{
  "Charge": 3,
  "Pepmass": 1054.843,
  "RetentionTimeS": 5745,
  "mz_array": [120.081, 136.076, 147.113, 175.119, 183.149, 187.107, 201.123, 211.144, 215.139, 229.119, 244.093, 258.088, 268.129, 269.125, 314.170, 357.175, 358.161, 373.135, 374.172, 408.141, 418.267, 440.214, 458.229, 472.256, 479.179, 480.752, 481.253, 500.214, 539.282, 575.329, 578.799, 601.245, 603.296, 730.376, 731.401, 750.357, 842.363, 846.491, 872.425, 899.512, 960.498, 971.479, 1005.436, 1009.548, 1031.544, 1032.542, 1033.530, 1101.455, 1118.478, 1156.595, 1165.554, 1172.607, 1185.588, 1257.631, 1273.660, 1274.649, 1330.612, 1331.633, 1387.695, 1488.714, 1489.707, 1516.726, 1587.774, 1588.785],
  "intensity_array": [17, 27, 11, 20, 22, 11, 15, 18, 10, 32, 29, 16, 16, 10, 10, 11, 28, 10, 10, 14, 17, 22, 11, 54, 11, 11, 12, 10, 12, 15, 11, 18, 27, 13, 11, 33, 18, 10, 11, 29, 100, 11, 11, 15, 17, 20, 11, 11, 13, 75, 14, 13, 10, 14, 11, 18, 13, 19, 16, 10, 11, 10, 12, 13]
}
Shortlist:
- GDPGNSSGGIYLDDITLTETPC(cam)PAGVWTIR: highly likely, 90%
Mods: carbamidomethylation on C22 | Elemental formula: C137H212N36O48S | Monoisotopic mass: 3161.4975 Da | Intensity explained: 22% | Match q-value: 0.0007 | From protein: Meprin A subunit alpha (Mep1a, P28825) | Residues: 409-438 | Measured neutral mass: 3161.507 Da | Stretches of unproven order: G1-S7, G8-I10, L12-E19, P21-C22, P23-V26, W27-I29
Fragment matches: [(175.119, "y1"), (575.329, "y4"), (899.512, "y8"), (1156.595, "y10"), (578.799, "y10++"), (1257.631, "y11"), (1274.649, "y23++"), (842.363, "b10"), (1005.436, "b11"), (269.125, "int PGN"), (500.214, "int PGNSSG"), (136.076, "immonium Y")]

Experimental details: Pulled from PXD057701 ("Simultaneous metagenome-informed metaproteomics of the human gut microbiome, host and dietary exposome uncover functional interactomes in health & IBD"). The study's record names Homo sapiens and Mus musculus. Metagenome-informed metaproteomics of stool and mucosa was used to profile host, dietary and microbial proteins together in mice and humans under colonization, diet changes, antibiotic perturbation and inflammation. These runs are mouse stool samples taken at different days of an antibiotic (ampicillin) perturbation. Peptides were produced with trypsin as the protease. Peptides were fragmented with HCD.